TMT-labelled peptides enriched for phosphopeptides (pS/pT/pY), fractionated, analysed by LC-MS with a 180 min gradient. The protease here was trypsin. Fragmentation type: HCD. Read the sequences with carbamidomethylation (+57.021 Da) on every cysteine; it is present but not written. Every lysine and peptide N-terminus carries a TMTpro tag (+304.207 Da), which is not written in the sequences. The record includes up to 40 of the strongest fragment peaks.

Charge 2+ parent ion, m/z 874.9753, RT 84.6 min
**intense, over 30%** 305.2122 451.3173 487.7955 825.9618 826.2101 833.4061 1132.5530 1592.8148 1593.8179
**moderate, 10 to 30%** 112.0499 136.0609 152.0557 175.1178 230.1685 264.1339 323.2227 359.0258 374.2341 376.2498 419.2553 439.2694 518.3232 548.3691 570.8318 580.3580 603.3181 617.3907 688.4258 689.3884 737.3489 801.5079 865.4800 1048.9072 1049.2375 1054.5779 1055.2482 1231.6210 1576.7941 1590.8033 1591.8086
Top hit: NVVALDTEVTNNR - 0.99
PTMs: only the fixed ones
Elemental formula: C67[13C]7H126N20[15N]2O26
Intensity explained: 28%
Bond coverage: 8 of 12
Neutral mass: 1747.936 Da
Residues the ladder does not order: T7-E8, V9-N12
Peaks accounted for:
- 175.1178: y1
- 305.2122: whole tag
- 419.2553: b1
- 518.3232: b2
- 603.3181: y5
- 617.3907: b3
- 688.4258: b4
- 801.5079: b5
- 833.4061: y7
- 1132.5530: y10
- 1231.6210: y11